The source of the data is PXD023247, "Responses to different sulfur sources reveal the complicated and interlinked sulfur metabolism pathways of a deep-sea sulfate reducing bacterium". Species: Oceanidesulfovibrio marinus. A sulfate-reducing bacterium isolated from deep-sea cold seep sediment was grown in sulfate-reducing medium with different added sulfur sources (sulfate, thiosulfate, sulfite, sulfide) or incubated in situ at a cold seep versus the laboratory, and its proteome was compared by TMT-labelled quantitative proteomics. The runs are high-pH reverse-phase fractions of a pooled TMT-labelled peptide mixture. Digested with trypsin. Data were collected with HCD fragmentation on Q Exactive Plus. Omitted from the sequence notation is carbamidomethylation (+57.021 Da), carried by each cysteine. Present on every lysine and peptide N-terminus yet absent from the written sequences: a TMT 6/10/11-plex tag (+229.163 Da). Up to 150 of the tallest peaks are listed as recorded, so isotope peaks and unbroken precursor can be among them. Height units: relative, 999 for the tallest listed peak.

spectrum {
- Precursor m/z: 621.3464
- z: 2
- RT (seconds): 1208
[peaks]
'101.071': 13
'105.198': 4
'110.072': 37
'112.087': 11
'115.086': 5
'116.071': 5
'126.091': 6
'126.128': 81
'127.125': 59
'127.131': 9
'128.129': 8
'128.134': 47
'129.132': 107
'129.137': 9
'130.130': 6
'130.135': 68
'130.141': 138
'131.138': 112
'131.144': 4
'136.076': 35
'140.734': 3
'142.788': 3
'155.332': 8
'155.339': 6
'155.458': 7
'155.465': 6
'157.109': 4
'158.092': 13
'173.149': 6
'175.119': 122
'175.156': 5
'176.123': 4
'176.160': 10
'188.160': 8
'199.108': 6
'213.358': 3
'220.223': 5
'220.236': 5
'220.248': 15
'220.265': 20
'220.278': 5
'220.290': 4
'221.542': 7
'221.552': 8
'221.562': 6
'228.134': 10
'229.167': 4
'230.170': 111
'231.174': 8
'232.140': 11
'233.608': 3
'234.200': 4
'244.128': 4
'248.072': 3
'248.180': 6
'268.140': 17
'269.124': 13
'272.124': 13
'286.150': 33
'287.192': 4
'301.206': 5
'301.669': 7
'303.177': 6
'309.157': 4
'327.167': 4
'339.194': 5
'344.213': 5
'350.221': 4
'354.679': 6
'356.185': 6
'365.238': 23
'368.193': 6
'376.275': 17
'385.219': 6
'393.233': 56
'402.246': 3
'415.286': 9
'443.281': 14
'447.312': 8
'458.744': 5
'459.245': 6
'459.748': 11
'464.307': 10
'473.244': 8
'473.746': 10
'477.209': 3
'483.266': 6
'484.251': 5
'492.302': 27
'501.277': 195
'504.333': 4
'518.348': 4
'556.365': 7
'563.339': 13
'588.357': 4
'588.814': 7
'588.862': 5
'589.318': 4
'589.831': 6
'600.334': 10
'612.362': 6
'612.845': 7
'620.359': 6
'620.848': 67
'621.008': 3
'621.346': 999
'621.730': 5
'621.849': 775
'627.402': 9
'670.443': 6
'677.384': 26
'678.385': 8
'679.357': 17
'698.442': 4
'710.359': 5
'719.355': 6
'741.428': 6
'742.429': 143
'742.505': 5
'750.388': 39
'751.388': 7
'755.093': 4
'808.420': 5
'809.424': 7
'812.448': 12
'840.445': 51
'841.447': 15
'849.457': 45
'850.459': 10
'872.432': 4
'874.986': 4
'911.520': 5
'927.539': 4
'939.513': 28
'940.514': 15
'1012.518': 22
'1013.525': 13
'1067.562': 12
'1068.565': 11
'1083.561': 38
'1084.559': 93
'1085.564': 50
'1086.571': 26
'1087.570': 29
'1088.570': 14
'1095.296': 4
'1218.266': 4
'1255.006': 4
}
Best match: YVAGGYVQR, almost certain
Modified residues: only the fixed ones; Error: +1.2 ppm; Precursor neutral mass: 1240.678 Da; Residues whose order the peaks leave open: none
Assigned peaks: Q immonium (101.071), R-NH3 immonium (112.087), reporter (126.128), reporter (127.125), reporter (127.131), reporter (128.129), reporter (128.134), reporter (129.132), reporter (129.137), reporter (130.130), reporter (130.135), reporter (130.141), reporter (131.138), reporter (131.144), Y immonium (136.076), y1-H2O (157.109), y1-NH3 (158.092), y1 (175.119), y1 iso1 (176.123), VAG internal (228.134), intact tag (230.170), intact tag iso1 (231.174), y2-NH3 (286.150), y2 (303.177), a1 (365.238), y3-NH3 (385.219), b1 (393.233), y3 (402.246), a2 (464.307), b2 (492.302), b3 (563.339), p²⁺ (621.346), p²⁺ iso1 (621.849), b5 (677.384), b5 iso1 (678.385), y6 (679.357), y7 (750.388), y7 iso1 (751.388), a6 (812.448), b6 (840.445), b6 iso1 (841.447), y8 (849.457), y8 iso1 (850.459), a7 (911.520), b7 (939.513), b7 iso1 (940.514)
Probable co-eluting peptide: GGVLADPTQR/2 at m/z 621.86, with b2 (344.213), b3 (443.281), y4 (501.277), b4 (556.365), b5 (627.402), b6 (742.429)